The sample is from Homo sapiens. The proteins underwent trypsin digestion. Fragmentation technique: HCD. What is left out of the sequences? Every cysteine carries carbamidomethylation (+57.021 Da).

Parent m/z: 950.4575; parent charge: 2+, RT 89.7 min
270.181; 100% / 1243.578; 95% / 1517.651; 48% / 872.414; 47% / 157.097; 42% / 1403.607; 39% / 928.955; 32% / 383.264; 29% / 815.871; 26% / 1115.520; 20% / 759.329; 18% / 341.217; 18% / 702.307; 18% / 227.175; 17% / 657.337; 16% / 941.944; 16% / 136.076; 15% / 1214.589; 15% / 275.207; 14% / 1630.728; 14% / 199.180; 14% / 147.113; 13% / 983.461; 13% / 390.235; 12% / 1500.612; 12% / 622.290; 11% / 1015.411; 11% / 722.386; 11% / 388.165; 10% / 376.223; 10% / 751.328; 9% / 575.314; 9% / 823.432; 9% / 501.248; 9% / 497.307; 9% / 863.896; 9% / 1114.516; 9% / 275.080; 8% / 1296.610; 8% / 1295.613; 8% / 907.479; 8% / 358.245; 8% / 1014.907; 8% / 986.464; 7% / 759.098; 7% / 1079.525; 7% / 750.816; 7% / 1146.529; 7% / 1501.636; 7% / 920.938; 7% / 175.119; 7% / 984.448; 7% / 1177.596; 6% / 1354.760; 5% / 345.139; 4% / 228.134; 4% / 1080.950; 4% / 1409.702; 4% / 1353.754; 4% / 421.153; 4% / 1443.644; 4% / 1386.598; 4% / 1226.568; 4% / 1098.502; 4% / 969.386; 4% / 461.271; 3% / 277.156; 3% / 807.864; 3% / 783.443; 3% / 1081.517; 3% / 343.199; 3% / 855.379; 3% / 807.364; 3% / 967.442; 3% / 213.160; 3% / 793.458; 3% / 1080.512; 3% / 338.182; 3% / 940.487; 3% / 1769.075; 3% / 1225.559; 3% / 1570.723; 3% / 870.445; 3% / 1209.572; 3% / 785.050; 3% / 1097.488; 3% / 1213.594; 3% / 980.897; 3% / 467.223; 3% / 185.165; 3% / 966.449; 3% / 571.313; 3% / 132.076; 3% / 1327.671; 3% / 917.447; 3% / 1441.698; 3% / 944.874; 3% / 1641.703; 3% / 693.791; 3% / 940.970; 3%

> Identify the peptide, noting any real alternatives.
(carb)-ILLNCPYCTFNADKK [0.99]

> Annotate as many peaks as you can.
- imm Y, 136.076
- y1, 147.113
- b1, 157.097
- internal-LL-CO, 199.180
- internal-LL, 227.175
- internal-LN, 228.134
- b2, 270.181
- internal-NC, 275.080
- y2, 275.207
- internal-LLN, 341.217
- b3, 383.264
- internal-LNC, 388.165
- y3, 390.235
- internal-CPY, 421.153
- y4, 461.271
- b4, 497.307
- internal-LLNC, 501.248
- y5, 575.314
- y10++, 622.290
- b5, 657.337
- y11-NH3++, 693.791
- y11++, 702.307
- y6, 722.386
- y12-NH3++, 750.816
- y12++, 759.329
- y13-NH3++, 807.364
- y13-NH3++ isotope, 807.864
- y13++, 815.871
- y7, 823.432
- y14-NH3++, 863.896
- y14++, 872.414
- b7, 917.447
- precursor-NH3++, 941.944
- y8, 983.461
- y9, 1146.529
- y10-H2O, 1225.559
- y10-H2O isotope, 1226.568
- y10, 1243.578
- y11, 1403.607
- y12-NH3, 1500.612
- y12, 1517.651
- y13, 1630.728

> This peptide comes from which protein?
Activity-dependent neuroprotector homeobox protein (ADNP, Q9H2P0), residues 105 to 119.

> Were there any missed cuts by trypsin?
It contains 1, located after K14.

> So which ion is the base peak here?
At m/z 270.181 the ion is b2, which denotes the first 2 residues (IL), charge 1+.